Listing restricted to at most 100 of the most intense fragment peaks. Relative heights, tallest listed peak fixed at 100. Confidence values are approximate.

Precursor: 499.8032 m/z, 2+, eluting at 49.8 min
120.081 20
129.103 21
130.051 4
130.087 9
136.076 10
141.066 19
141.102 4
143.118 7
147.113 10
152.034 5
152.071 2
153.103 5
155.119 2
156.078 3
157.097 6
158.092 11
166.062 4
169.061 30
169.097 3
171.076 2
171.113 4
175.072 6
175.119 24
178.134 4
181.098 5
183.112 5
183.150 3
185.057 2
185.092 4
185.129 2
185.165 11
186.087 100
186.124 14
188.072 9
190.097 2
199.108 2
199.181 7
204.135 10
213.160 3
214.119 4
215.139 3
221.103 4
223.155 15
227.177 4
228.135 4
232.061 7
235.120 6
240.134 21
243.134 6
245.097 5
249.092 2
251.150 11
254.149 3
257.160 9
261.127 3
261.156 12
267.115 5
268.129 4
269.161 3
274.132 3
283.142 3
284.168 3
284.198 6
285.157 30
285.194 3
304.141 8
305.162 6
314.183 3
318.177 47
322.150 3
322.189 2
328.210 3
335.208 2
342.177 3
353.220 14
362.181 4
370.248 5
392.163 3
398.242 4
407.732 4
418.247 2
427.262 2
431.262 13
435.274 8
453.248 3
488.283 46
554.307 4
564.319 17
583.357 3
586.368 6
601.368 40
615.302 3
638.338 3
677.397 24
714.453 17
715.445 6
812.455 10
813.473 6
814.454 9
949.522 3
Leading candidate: ANVIIGIGGGK - 99%
Monoisotopic mass: 997.5920 Da | Precursor mass error: -0.2 ppm | Intensity explained: 53% | Backbone bonds with an ion: 9 of 10 | Protein match: Glycerol dehydrogenase (PMI2766, B4EYT0) | Protein positions: 89-99 | Precursor neutral mass: 997.592 Da
Assigned peaks:
- 129.10: y_1-18
- 130.09: y_1-17
- 143.12: internal IG-28
- 147.11: y_1
- 158.09: a_2
- 169.06: b_2-17
- 171.11: internal IG
- 185.17: internal VI-28
- 186.09: b_2
- 186.12: y_2-18
- 199.18: internal II-28
- 204.14: y_2
- 213.16: internal VI
- 214.12: internal NV
- 227.18: internal II
- 228.14: internal GIG
- 257.16: a_3
- 261.16: y_3
- 268.13: b_3-17
- 284.20: internal IIG
- 285.16: b_3
- 318.18: y_4
- 370.25: a_4
- 398.24: b_4
- 431.26: y_5
- 488.28: y_6
- 601.37: y_7
- 714.45: y_8

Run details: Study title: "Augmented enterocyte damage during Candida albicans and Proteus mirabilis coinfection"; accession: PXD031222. Organisms in this study: Candida albicans and Proteus mirabilis HI4320. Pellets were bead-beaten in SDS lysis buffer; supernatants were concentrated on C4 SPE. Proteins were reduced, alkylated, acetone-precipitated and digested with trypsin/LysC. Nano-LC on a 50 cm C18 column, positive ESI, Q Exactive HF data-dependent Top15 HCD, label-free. Sample conditions: strain: HI4320; medium: KBM cell culture medium; treatment: none (unconditioned medium); time: 5 h. Cleaved with trypsin. These spectra were measured on Q Exactive HF.